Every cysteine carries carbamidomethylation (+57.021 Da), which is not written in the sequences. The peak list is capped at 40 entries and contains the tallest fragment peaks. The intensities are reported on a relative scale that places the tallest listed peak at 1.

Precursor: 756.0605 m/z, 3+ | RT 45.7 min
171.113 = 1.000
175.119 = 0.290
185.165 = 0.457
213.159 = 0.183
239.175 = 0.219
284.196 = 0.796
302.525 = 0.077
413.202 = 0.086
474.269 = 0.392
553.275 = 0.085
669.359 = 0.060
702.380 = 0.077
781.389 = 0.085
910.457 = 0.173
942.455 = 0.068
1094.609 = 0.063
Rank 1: AVIVGM[Oxidation]QVDQDRHVIDEAVR (90%)
Error: +2.7 ppm
Backbone bonds with an ion: 8 of 19
Order taken from the database: A1-V2, G5-D9, Q10-D11, R12-V14, I15-D16, E17-V19
Peak annotations:
171.113 = 1.000 (b_2)
175.119 = 0.290 (y_1)
185.165 = 0.457 (int VI-28)
213.159 = 0.183 (int VI)
239.175 = 0.219 (unassigned)
284.196 = 0.796 (b_3)
302.525 = 0.077 (unassigned)
413.202 = 0.086 (unassigned)
474.269 = 0.392 (y_4)
553.275 = 0.085 (unassigned)
669.359 = 0.060 (y_11(2+))
702.380 = 0.077 (y_6)
781.389 = 0.085 (unassigned)
910.457 = 0.173 (y_16-64(2+))
942.455 = 0.068 (y_16(2+))
1094.609 = 0.063 (y_9)

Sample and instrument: Derived from Microbacterium sp. Conditions of this sample: strain: HG3. The protease used was trypsin. Note that the instrument was Q Exactive HF.